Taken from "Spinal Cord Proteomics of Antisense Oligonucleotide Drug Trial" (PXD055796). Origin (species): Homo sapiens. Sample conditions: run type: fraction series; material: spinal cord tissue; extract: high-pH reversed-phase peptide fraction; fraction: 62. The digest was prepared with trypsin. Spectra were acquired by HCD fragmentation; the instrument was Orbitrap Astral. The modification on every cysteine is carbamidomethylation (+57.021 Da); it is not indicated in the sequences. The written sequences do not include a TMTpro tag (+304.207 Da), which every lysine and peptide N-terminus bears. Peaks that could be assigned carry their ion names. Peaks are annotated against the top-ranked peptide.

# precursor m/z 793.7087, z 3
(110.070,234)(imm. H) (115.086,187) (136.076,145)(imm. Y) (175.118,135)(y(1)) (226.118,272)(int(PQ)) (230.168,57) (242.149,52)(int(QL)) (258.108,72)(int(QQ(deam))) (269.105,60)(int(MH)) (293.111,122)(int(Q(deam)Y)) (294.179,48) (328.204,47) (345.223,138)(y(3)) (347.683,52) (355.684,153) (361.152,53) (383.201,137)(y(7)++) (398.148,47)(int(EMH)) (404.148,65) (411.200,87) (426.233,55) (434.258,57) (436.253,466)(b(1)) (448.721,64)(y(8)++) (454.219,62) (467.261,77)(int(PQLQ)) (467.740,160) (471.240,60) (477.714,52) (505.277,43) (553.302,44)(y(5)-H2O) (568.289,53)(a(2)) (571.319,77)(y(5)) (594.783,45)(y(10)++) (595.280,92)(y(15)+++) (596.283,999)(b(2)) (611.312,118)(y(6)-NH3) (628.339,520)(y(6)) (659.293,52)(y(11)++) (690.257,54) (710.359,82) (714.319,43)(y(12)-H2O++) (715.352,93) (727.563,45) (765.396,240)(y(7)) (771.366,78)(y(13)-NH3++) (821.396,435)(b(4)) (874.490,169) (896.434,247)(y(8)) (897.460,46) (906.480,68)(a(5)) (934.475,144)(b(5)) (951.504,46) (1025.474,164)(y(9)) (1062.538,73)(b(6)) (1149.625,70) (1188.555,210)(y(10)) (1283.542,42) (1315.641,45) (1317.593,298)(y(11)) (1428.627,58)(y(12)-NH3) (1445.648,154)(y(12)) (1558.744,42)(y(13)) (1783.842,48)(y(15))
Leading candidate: MCPQLQQ(deam)YEMHGPEGLR
Chance of being right: 99%
Mods: deamidation on Q7 | Bonds covered: 13 of 16 | Protein match: Alpha-2-macroglobulin (A2M, P01023) | Organism: Homo sapiens | Precursor neutral mass: 2378.104 Da | Order taken from the database: P3-Q4, P13-E14, G15-L16